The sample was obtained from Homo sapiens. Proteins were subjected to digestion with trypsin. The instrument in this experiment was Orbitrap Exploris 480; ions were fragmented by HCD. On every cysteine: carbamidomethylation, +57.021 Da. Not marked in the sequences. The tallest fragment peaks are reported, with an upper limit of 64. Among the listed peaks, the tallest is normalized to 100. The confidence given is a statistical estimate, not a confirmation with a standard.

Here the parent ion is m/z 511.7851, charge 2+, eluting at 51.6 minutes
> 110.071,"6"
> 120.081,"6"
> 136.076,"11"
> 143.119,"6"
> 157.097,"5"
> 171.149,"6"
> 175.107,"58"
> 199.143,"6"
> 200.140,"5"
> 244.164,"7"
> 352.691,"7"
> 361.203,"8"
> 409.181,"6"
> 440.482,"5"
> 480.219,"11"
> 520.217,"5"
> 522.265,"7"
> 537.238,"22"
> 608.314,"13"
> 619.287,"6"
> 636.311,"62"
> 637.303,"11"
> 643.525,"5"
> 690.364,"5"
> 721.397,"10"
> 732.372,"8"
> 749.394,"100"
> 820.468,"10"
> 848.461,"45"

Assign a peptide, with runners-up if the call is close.
#1 NLDHGVLVVG (99%)

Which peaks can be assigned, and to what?
175.107 y2 | 480.219 b4 | 537.238 b5 | 636.311 b6 | 749.394 b7 | 848.461 b8 | 157.097 y2-H2O | 520.217 b5-NH3 | 619.287 b6-NH3 | 732.372 b7-NH3 | 200.140 a2 | 608.314 a6 | 721.397 a7 | 820.468 a8 | 171.149 internal-VV-CO | 199.143 internal-VV | 409.181 internal-DHGV | 110.071 imm(H)

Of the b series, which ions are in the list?
b4, b5, b6, b7 and b8.

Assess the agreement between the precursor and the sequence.
Theory gives m/z 511.7851; the error is then 0.0 ppm.

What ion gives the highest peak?
m/z 749.394 represents b7, namely the first 7 residues (NLDHGVL), charge 1+.